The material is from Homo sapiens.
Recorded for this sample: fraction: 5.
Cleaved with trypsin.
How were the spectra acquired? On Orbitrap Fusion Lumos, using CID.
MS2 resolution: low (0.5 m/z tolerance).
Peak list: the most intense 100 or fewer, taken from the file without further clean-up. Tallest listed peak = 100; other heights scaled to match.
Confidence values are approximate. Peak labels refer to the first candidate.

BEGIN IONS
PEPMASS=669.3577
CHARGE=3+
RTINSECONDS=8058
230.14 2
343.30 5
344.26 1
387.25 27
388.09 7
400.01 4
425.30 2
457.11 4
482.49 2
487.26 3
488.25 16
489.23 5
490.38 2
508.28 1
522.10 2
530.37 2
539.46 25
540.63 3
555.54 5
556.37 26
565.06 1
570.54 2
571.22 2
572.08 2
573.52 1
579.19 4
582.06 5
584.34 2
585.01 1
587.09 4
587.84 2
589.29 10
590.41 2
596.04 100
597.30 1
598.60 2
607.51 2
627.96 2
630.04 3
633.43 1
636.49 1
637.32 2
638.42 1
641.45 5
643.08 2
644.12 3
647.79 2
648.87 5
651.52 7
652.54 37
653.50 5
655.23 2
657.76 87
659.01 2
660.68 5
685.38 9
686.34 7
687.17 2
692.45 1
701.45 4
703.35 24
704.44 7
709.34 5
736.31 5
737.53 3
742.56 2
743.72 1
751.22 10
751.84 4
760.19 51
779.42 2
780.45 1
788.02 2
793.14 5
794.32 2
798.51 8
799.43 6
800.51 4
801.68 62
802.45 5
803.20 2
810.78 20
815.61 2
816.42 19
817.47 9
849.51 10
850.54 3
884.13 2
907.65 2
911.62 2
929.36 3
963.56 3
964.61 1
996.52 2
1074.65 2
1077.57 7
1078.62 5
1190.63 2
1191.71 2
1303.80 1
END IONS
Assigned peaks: 387.25: y3 +PDR; 488.25: y4 +T; 589.29: y5 +T; 703.35: y6 +N; 816.42: y7 +L; 736.31: b4; 849.51: b5 +L; 963.56: b6 +N; 1077.57: b7 +N; 539.46: b7++; 1190.63: b8 +L; 596.04: b8++; 652.54: b9++ +L; 760.19: b11++ +NT; 810.78: b12++ +T; 685.38: y6-H2O; 751.22: b11-H2O++; 801.68: b12-H2O++; 388.09: y3 M+1; 489.23: y4 M+1; 590.41: y5 M+1; 704.44: y6 M+1; 817.47: y7 M+1; 850.54: b5 M+1; 964.61: b6 M+1; 1078.62: b7 M+1
Call: [TMT6plex]-MFVELNNLLNTTPDR
Confidence: 99%
Error: +0.4 ppm
Explained intensity: 60%
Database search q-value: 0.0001
From protein: Elongator complex protein 6 (ELP6, Q0PNE2)
Position in protein: 1-15
Protein's organism: Homo sapiens
Order not shown by the fragments: M1-E4, P13-R15